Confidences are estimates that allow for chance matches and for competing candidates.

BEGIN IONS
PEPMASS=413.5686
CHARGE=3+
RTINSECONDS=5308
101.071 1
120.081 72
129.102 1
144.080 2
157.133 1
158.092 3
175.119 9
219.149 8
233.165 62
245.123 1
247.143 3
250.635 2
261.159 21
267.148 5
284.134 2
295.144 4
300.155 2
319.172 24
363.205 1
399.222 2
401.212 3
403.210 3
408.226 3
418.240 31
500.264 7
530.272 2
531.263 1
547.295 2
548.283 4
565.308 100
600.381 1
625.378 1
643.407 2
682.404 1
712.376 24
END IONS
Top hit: VAEVLQVPPMR
Confidence: good
Other possibilities: none in contention
Theoretical neutral mass: 1237.6853 Da | Mass error: -1.1 ppm | Share of listed intensity explained: 7% | Protein match: NADH dehydrogenase [ubiquinone] flavoprotein 2, mitochondrial (Ndufv2, Q9D6J6) | Residues: 100-110 | Protein's organism: Mus musculus
Annotation: 101.071 = Imm-Q, 158.092 = y1-NH3, 175.119 = y1, 250.635 = y4++, 300.155 = b3, 399.222 = b4, 403.210 = y3, 500.264 = y4
Probable second peptide in the scan: LFFVGSR, charge 2, m/z 413.23; its peaks: 261.159 = b2, 319.172 = y3, 408.226 = b3, 418.240 = y4, 565.308 = y5, 712.376 = y6

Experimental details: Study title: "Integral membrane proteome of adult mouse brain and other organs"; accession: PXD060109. Sample origin: Mus musculus. Experimental condition: genotype: wild type; material: spleen; extract: integral membrane fraction (carbonate-extracted); time: adult. Proteolysis was carried out with trypsin.